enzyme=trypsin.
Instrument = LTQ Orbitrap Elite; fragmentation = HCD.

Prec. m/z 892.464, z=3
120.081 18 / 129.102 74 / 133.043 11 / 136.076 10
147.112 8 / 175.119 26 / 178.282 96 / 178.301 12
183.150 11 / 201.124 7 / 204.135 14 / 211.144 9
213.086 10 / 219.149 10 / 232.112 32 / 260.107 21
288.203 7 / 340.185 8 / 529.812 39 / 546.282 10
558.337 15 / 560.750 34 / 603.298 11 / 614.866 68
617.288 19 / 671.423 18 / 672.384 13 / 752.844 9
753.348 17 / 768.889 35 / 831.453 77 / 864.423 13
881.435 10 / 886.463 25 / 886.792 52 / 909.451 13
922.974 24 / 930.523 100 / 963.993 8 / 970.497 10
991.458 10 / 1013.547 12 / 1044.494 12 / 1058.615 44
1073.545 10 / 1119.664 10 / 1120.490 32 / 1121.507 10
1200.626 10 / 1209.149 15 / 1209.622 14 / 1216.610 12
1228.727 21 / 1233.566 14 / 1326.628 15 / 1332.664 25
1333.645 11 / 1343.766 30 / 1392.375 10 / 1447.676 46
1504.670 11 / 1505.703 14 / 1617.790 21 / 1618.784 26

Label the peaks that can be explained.
y1 (175.119), y2 (288.203), y5 (558.337), y6 (671.423), y7 (831.453), y8 (930.523), y9 (1058.615), y9^2+ (529.812), y11 (1228.727), y11^2+ (614.866), y12 (1343.766), y12^2+ (672.384), y18^2+ (1013.547), b2 (260.107), b8 (991.458), b9 (1120.490), b9^2+ (560.750), b10 (1233.566), b10^2+ (617.288), b12 (1447.676), b13 (1504.670), b13^2+ (752.844), b14 (1617.790), b16^2+ (922.974), b15-18^2+ (864.423), a1 (133.043), a2 (232.112), p-18^3+ (886.463), p-17^3+ (886.792), Imm-F (120.081), b14 13C (1618.784)

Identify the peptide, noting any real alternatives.
C(cam)VFQDRGQELVDGLKVC(cam)LQAALR
Estimated confidence: 99%

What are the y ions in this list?
y1, y2, y5, y6, y7, y8, y9, y11, y12 and y18.

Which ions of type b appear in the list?
b2, b8, b9, b10, b12, b13, b14 and b16.

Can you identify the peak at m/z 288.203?
The peak at m/z 288.203 is the ion y2, which here means the last 2 residues (LR), charge 1+.

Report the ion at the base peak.
m/z 930.523, ion y8, the last 8 residues (VCLQAALR), charge 1+.